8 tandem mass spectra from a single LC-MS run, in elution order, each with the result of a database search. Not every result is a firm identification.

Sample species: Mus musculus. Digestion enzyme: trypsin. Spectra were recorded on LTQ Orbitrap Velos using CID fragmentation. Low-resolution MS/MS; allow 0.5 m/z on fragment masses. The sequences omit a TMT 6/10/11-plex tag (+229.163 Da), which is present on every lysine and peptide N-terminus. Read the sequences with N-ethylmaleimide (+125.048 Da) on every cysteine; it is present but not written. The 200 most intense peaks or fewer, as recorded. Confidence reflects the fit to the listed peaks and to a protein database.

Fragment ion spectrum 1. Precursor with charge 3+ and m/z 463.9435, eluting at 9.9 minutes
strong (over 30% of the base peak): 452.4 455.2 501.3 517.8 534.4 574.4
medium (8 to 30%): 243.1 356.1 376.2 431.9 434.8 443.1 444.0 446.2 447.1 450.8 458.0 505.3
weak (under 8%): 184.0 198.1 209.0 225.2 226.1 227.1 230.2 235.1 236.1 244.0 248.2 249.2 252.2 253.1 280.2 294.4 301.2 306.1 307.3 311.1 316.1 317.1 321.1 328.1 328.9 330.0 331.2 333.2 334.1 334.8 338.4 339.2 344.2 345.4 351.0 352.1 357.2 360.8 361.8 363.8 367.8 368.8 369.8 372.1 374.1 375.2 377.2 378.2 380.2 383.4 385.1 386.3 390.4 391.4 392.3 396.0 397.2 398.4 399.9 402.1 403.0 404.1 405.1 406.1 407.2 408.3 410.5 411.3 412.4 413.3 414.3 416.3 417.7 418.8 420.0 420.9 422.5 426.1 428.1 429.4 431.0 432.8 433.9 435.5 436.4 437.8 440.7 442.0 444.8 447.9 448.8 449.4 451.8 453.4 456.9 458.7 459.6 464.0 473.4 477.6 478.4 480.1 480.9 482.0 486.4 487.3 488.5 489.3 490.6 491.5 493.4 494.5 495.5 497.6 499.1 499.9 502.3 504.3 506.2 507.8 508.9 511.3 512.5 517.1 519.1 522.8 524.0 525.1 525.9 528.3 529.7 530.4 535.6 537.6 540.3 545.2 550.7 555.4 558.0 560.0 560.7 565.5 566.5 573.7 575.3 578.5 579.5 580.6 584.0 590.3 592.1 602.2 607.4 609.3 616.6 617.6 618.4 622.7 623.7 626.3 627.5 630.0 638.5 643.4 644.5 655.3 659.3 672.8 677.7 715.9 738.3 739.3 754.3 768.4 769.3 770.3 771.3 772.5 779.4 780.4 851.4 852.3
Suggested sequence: QQSQALEK, 0.35
Interpreted peaks: 376.2 = y1; 377.2 = y1 M+1; 443.1 = b6 2+; 458.0 = p-H2O 3+; 505.3 = y2; 506.2 = y2 M+1

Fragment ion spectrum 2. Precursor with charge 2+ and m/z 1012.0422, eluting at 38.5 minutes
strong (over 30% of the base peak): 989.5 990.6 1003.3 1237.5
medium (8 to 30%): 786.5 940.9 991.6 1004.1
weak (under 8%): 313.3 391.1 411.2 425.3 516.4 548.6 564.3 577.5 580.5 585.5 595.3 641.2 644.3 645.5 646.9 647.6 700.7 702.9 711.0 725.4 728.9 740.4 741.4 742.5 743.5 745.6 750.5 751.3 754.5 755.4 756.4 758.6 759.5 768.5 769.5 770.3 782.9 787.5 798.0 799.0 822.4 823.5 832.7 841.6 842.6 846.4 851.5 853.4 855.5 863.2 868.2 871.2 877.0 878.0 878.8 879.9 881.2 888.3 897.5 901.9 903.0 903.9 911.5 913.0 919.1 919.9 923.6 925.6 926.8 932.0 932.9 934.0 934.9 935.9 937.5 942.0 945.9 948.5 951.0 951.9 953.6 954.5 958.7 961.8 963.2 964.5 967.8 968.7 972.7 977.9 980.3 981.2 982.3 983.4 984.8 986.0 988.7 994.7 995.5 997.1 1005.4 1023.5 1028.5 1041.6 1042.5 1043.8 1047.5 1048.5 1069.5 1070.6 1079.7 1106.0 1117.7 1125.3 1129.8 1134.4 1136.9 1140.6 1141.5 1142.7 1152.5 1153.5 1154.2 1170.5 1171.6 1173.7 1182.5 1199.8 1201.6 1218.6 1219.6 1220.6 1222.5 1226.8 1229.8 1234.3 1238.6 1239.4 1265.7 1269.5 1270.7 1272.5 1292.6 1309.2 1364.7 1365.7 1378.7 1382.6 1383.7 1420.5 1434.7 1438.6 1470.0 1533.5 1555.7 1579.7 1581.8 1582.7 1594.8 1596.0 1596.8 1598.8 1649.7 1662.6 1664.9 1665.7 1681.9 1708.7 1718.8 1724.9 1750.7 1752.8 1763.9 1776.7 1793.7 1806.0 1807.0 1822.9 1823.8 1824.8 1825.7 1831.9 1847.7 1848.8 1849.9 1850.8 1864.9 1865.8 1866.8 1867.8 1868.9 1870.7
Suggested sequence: AQPCEVSTYAKSR, 0.70
Interpreted peaks: 1003.3 = p-H2O 2+; 1069.5 = b7; 1070.6 = b7 M+1; 1140.6 = y8; 1141.5 = y8 M+1; 1153.5 = b8-NH3; 1170.5 = b8; 1171.6 = b8 M+1

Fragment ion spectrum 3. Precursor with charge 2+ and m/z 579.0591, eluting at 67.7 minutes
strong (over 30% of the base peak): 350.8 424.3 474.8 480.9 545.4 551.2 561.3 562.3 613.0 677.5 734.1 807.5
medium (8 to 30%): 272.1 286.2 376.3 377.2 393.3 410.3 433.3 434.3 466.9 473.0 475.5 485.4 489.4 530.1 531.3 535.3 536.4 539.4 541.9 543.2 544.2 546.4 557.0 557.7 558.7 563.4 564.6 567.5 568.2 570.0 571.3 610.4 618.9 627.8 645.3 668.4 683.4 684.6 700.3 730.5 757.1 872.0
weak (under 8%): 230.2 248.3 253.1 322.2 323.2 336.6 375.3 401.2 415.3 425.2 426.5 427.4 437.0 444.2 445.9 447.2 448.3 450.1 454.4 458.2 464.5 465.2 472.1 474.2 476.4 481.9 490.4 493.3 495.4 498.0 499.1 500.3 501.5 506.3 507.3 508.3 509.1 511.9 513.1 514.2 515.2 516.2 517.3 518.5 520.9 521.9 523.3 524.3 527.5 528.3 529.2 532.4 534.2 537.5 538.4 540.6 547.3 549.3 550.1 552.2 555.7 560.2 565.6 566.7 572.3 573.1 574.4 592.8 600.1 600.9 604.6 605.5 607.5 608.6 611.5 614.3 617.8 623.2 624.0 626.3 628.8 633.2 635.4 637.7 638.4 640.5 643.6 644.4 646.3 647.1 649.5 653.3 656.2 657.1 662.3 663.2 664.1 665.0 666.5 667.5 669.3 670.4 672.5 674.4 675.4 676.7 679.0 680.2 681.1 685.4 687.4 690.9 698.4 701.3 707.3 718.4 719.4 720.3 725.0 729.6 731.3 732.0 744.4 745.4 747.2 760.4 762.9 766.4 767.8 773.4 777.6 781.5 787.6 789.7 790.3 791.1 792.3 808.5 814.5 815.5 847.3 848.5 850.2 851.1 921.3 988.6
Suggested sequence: no peptide assigned

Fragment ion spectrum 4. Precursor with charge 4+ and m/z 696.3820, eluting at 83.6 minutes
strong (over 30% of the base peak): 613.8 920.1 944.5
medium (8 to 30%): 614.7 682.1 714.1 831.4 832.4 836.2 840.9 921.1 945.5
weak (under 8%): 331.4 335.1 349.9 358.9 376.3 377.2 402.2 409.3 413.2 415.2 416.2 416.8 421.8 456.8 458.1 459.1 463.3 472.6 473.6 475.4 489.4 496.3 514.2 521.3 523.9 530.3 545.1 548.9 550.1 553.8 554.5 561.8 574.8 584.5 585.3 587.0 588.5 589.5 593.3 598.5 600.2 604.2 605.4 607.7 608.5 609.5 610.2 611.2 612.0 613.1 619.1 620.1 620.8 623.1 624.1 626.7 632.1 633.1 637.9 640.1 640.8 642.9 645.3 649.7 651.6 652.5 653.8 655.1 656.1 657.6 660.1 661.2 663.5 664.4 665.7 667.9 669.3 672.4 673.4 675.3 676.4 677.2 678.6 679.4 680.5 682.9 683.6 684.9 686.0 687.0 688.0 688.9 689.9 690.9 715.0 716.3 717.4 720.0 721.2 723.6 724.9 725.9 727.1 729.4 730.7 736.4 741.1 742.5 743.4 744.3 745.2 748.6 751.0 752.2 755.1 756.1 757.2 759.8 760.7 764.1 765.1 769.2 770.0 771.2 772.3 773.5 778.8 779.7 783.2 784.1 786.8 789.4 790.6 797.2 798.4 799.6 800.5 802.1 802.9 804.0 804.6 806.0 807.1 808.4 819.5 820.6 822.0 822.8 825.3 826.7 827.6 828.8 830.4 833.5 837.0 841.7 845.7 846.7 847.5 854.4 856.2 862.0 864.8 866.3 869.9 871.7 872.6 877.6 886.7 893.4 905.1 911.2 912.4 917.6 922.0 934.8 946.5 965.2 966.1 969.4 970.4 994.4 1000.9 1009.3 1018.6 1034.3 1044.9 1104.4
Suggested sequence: no reliable match

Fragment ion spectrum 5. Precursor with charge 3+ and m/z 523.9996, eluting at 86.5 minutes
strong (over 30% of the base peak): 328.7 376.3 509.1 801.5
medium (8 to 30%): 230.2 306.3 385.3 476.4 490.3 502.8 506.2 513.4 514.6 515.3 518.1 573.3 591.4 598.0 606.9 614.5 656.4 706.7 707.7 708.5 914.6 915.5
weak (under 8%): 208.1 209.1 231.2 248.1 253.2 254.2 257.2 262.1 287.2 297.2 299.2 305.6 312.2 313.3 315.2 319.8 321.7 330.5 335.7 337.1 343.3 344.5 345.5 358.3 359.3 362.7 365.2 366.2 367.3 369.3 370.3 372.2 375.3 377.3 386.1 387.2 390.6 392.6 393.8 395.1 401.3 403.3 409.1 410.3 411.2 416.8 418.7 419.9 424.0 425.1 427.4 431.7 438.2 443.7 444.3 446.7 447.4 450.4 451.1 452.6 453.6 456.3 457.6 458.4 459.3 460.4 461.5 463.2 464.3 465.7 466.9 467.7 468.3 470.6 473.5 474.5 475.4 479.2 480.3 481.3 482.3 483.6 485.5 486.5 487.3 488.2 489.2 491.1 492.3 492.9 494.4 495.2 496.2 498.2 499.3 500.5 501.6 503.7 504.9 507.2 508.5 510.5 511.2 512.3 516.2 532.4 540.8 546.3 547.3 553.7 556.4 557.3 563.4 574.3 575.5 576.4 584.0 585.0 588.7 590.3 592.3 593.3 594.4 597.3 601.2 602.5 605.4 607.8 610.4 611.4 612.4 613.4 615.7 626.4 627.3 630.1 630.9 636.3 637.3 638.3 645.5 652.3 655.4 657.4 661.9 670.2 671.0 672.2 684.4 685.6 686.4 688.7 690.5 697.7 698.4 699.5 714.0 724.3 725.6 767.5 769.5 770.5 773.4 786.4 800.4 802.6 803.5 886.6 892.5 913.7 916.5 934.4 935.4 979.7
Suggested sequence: not identified

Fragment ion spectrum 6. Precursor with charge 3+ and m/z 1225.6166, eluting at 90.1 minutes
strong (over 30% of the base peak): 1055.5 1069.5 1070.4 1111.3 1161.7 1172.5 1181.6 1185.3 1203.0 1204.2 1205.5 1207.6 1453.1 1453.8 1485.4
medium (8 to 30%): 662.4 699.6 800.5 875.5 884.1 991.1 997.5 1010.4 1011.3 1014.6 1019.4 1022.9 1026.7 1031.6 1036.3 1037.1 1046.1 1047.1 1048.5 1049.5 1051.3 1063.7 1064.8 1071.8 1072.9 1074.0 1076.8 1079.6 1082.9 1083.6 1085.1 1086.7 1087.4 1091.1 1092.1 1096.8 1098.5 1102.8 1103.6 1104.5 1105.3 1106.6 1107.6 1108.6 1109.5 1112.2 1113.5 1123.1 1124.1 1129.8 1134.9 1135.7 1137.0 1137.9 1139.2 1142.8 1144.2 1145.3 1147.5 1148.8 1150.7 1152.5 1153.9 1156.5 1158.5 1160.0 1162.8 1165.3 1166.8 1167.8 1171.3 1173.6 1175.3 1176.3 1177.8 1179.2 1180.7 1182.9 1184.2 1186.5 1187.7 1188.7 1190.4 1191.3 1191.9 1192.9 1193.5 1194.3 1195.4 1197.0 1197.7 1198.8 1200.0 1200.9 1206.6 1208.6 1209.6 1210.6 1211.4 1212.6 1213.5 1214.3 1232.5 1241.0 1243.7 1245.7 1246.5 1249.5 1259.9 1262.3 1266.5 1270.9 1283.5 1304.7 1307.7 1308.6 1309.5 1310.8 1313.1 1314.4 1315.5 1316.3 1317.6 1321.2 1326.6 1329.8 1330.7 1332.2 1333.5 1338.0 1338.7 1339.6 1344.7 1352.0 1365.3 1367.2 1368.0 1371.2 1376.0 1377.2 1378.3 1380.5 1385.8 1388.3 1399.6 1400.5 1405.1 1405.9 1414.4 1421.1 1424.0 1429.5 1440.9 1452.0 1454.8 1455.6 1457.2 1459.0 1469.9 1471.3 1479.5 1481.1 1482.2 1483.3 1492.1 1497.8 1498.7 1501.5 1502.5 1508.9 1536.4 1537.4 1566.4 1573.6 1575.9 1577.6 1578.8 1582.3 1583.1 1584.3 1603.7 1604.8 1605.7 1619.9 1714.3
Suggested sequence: no reliable match

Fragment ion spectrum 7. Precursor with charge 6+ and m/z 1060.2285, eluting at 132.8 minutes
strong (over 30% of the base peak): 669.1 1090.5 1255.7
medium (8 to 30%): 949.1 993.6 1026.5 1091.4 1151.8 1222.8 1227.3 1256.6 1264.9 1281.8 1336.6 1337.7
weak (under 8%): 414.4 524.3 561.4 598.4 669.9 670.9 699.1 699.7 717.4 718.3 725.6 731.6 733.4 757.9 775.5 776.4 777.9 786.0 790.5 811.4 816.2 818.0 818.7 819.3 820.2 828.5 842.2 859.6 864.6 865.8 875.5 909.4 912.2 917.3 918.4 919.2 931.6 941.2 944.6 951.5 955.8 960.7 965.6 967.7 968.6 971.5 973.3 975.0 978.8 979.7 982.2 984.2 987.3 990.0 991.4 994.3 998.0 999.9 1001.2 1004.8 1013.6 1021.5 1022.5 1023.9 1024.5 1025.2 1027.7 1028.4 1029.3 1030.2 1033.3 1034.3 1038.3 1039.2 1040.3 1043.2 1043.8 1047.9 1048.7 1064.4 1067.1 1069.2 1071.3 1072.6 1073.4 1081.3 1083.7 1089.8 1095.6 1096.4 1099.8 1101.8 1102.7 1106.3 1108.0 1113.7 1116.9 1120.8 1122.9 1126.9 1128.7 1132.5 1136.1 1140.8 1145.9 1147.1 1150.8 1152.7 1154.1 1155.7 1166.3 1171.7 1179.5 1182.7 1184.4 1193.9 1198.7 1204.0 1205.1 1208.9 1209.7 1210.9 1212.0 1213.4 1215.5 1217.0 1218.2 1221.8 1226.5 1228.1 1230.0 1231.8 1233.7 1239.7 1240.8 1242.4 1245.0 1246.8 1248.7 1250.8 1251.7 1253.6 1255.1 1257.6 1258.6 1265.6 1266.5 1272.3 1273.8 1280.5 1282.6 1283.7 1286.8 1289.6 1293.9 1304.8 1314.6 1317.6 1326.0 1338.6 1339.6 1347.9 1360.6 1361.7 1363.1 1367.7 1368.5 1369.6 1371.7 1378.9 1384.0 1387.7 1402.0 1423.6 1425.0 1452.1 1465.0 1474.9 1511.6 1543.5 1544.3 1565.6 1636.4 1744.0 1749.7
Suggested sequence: no confident match

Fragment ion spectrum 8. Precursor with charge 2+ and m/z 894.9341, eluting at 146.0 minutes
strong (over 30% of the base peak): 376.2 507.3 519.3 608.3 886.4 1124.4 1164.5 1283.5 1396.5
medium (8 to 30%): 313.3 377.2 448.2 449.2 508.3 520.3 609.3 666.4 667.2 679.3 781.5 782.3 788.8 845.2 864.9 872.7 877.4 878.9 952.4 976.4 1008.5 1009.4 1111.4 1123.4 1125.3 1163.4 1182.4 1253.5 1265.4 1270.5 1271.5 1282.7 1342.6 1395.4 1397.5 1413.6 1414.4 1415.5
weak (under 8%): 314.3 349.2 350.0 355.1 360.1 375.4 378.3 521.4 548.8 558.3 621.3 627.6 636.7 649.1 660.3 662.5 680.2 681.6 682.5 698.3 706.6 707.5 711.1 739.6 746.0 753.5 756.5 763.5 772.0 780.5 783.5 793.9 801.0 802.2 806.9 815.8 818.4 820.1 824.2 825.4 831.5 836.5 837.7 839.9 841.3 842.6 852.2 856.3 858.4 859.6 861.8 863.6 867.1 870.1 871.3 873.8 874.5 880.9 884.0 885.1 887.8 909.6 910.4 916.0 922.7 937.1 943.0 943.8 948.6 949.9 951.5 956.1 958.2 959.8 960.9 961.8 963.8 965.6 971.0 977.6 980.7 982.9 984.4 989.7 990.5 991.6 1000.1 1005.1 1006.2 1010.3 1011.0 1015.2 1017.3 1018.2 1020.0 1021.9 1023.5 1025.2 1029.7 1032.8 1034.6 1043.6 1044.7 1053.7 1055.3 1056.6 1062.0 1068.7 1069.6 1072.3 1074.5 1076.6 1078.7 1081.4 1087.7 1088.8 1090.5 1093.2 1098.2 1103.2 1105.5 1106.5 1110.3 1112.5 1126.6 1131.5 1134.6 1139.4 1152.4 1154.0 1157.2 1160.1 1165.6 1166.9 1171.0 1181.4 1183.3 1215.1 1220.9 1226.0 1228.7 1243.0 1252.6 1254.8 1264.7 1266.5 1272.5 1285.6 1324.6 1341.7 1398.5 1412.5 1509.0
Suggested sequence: unknown